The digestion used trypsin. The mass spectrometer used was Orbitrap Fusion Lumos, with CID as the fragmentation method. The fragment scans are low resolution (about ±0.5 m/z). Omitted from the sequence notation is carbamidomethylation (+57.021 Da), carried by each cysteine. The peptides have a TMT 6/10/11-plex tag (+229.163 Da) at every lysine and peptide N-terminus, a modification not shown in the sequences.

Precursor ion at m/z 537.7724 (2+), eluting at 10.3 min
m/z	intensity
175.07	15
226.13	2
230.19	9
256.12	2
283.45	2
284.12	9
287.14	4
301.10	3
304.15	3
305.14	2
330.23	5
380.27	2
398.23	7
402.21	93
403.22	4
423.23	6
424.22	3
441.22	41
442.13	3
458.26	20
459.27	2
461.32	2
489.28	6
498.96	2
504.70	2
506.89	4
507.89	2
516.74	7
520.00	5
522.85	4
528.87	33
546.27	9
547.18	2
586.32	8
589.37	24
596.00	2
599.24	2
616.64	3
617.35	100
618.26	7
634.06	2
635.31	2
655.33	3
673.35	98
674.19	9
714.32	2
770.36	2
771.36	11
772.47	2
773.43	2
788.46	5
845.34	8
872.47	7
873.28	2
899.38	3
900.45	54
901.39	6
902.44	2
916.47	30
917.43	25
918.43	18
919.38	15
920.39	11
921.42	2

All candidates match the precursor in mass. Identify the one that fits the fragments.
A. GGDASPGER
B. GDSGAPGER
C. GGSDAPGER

Which one? B, GDSGAPGER.

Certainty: 99%
Peak assignments: 175.07: y1, 304.15: y2, 402.21: b2, 403.22: b2 13C, 441.22: y4-NH3, 442.13: y4-NH3 13C, 458.26: y4, 459.27: y4 13C, 489.28: b3, 528.87: prec-H2O++, 546.27: b4, 547.18: b4 13C, 586.32: y6, 599.24: b5-H2O, 617.35: b5, 618.26: b5 13C, 655.33: y7-H2O, 673.35: y7, 674.19: y7 13C, 714.32: b6, 770.36: y8-H2O, 771.36: b7, 772.47: b7 13C, 788.46: y8, 872.47: a8, 900.45: b8, 901.39: b8 13C